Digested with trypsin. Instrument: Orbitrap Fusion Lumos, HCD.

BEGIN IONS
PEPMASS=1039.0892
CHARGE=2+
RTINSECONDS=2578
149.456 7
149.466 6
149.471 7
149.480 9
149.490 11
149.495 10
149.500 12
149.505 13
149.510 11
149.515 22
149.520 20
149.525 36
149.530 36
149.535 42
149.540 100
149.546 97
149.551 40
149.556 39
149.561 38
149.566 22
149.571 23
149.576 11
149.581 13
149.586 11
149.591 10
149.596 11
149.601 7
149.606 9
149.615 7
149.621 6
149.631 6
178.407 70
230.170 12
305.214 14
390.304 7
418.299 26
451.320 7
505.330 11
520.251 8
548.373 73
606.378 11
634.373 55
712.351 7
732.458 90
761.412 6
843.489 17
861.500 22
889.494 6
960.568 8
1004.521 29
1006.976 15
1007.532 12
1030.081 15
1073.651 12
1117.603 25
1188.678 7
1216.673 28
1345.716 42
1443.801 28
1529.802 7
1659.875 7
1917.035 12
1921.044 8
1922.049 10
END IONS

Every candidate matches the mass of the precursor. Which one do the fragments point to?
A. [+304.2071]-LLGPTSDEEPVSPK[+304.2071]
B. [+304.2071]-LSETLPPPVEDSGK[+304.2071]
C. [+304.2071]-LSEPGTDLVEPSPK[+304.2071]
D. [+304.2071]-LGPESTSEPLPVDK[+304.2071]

Answer C: [+304.2071]-LSEPGTDLVEPSPK[+304.2071]. Match counts for b and y ions: 7 for A, 6 for B, 18 for C and 5 for D.

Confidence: very high
Explained peaks:
mz,ion
305.21,cleaved tag
390.30,a1
418.30,b1
451.32,y1
505.33,b2
548.37,y2
606.38,a3
634.37,b3
732.46,y4
843.49,y5-H2O
861.50,y5
889.49,b6
960.57,y6
1004.52,b7
1030.08,parent-H2O^2
1073.65,y7
1117.60,b8
1188.68,y8
1216.67,b9
1345.72,b10
1443.80,y11
1529.80,b12
1659.88,y13